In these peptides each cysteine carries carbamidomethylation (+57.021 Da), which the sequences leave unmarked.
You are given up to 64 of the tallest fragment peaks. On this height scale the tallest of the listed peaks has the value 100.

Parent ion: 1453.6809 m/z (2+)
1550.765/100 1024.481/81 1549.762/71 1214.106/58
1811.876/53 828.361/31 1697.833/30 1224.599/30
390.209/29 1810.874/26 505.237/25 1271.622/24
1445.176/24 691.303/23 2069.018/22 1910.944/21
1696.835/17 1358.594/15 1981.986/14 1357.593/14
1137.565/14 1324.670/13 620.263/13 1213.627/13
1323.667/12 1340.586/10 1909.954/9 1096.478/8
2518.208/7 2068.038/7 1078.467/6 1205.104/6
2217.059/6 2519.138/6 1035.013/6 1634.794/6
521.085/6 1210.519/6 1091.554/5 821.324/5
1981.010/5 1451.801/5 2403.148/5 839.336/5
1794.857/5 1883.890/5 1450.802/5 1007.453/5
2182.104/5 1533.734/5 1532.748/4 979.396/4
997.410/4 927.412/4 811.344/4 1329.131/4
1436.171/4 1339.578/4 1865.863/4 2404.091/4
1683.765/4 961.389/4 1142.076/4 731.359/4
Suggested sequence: YSDN[Deamidated]GSTLSAVNFPEVSLPVHADDTNR
Reliability: outside chance, 35%
Could also be: other - favoured, 65%
Matched peaks: y14 iso1 1550.77 | y9 1024.48 | y14 1549.76 | y16 iso1 1811.88 | y7 828.36 | y15 iso1 1697.83 | y11 1224.60 | y3 390.21 | y16 1810.87 | y4 505.24 | parent-NH3²⁺ 1445.18 | y6 691.30 | y15 1696.84 | b13 iso1 1358.59 | b13 1357.59 | y10 1137.57 | y12 iso1 1324.67 | y5 620.26 | y12 1323.67 | y17 1909.95 | b11 1096.48 | b11-H2O 1078.47 | b12 1210.52 | b8-H2O 821.32 | b8 839.34 | y9-NH3 1007.45 | y14-NH3 iso1 1533.73 | y14-NH3 1532.75 | b10-H2O 979.40 | b10 997.41 | y7-NH3 811.34 | b13-H2O 1339.58 | b18-NH3 1865.86

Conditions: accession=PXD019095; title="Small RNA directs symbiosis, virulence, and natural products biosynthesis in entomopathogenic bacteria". The origin of the sample is Photorhabdus laumondii. The proteins had been digested by trypsin. Spectra from Q Exactive.